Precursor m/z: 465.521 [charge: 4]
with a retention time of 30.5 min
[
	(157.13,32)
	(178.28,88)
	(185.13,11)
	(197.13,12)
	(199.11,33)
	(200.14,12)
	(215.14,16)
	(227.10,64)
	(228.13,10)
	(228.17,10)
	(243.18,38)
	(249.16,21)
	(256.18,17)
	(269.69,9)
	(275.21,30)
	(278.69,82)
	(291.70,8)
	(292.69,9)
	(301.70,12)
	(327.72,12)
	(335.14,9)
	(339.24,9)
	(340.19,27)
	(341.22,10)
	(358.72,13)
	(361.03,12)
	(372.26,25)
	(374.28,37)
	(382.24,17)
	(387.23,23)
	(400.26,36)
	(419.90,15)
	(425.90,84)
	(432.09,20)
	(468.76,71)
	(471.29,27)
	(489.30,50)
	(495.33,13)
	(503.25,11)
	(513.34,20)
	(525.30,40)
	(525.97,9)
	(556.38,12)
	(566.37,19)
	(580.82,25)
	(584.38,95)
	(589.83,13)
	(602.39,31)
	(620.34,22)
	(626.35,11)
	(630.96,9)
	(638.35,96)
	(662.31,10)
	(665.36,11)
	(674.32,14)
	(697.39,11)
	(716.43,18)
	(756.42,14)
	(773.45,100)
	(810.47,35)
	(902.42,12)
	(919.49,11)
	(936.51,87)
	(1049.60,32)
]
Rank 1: LAKSIAPEIYGNLDVKK (high)
Elemental formula: C85H143N21O25 | Cleavages seen: 13 of 16 | Source protein: DNA replication licensing factor MCM7 (MCM7, P38132) | Protein's organism: Saccharomyces cerevisiae | Measured neutral mass: 1858.055 Da
Explained peaks:
157.13  a2
185.13  b2
199.11  int(PE-CO)
200.14  int(AK)
227.10  int(PE)
228.13  int(NL)
228.17  int(VK)
275.21  y2
292.69  b6^2
301.70  y5^2
335.14  int(YGN)
340.19  int(PEI)
341.22  b7^2
358.72  y6^2
372.26  a4
374.28  y3
382.24  b4-H2O
387.23  y7^2
400.26  b4
425.90  y11^3
468.76  y8^2
471.29  y4-H2O
489.30  y4
495.33  b5-H2O
503.25  int(PEIY)
513.34  b5
525.30  y9^2
556.38  a6
566.37  b6-H2O
580.82  y10-H2O^2
584.38  b6
589.83  y10^2
602.39  y5
620.34  b12-H2O^2
638.35  y11^2
665.36  y12-NH3^2
674.32  int(PEIYGN)
716.43  y6
756.42  y7-NH3
773.45  y7
810.47  b8
919.49  y8-NH3
936.51  y8
1049.60  y9

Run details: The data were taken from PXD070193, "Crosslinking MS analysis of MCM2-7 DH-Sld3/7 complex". The sample was taken from Saccharomyces cerevisiae. Cleavage enzyme: trypsin. The mass spectrometer was Orbitrap Fusion Lumos.